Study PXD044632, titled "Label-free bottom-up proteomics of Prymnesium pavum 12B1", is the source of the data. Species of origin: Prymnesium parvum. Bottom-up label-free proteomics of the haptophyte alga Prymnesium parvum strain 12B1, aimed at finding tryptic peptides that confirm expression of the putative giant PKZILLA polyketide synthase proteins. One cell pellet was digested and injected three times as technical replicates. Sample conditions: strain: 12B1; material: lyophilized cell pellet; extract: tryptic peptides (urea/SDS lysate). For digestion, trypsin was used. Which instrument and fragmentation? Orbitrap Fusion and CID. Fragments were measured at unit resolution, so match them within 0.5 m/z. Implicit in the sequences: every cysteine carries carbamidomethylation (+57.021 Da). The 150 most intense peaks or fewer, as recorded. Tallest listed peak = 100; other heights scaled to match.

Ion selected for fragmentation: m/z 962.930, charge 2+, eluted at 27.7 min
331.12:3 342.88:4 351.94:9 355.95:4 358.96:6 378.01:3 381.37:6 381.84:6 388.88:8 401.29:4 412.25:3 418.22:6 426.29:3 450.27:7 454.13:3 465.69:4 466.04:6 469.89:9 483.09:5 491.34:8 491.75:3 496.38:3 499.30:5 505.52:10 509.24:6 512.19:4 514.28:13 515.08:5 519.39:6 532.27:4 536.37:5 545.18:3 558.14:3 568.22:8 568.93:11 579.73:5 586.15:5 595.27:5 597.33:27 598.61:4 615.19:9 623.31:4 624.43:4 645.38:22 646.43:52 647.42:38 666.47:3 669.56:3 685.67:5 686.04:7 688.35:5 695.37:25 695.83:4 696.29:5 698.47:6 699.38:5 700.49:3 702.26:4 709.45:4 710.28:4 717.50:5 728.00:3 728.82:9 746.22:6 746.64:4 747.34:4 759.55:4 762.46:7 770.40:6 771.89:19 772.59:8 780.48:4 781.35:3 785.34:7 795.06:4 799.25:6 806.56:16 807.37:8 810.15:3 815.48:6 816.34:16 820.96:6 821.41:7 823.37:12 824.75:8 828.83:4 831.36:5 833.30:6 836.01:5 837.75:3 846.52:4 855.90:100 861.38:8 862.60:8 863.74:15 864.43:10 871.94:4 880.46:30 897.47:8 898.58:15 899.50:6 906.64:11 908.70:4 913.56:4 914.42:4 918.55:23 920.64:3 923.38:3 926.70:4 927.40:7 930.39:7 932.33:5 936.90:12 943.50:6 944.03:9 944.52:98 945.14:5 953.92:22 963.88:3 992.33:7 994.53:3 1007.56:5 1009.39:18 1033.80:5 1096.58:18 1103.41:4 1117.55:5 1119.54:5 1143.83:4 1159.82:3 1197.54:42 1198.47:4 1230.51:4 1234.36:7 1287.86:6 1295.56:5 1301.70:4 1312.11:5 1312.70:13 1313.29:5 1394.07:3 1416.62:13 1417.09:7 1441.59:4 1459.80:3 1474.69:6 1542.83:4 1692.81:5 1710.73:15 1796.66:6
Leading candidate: [Acetyl]-ATPATEDTSEGKADSSTSK (99%)
PTMs: acetylation on the N-terminus
Formula: C76H125N21O37
Calculated monoisotopic mass: 1923.8545 Da
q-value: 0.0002
Organism: Prymnesium parvum
Observed mass: 1923.845 Da
Stretches of unproven order: P3-A4, S15-K19
Ion assignments:
- 855.90: y17^2
- 1197.54: y12
- 880.46: y9
- 695.37: y7
- 953.92: precursor-H2O^2
- 771.89: y15^2
- 1009.39: y10
- 1096.58: y11
- 1710.73: y17
- 1416.62: b14
- 1312.70: y13
- 823.37: y8
- 906.64: y18^2
- 505.52: y10^2
- 509.24: y5
- 1295.56: y13-NH3
- 1692.81: y17-H2O
- 595.27: b6-H2O
- 1301.70: b13
- 1230.51: b12
- 624.43: y6
- 1198.47: y12 iso1
- 1441.59: y14